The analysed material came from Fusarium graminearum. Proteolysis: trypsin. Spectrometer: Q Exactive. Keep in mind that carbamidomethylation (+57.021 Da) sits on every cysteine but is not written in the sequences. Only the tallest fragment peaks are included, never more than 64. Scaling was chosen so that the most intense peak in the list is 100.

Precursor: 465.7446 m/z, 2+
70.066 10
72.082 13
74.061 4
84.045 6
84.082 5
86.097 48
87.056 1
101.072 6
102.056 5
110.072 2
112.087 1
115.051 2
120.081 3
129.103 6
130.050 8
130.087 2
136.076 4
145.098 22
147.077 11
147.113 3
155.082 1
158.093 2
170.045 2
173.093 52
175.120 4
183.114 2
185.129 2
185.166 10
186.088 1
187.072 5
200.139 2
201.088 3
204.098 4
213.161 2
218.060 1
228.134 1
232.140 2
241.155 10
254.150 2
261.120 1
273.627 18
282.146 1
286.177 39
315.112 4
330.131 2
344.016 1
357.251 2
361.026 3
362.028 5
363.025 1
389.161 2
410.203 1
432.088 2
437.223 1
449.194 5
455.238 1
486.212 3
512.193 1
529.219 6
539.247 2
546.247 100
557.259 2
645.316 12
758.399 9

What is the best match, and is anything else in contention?
TALVPGCGR
Probability correct: 0.99
Close rivals: none

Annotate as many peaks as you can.
70.066 imm(P); 72.082 imm(V); 74.061 a1; 86.097 imm(L/I); 112.087 imm(R-NH3); 145.098 a2; 155.082 b2-H2O; 158.093 y1-NH3; 173.093 b2; 175.120 y1; 185.129 int. AL; 185.166 int. LV-CO; 213.161 int. LV; 218.060 int. GC; 232.140 y2; 254.150 int. VPG; 273.627 y5++; 286.177 b3; 315.112 int. PGC; 449.194 y4; 529.219 y5-NH3; 546.247 y5; 645.316 y6; 758.399 y7

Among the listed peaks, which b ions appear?
b2 and b3.

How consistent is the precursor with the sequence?
Computed m/z 465.7449, giving -0.7 ppm error.

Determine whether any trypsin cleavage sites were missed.
There are none.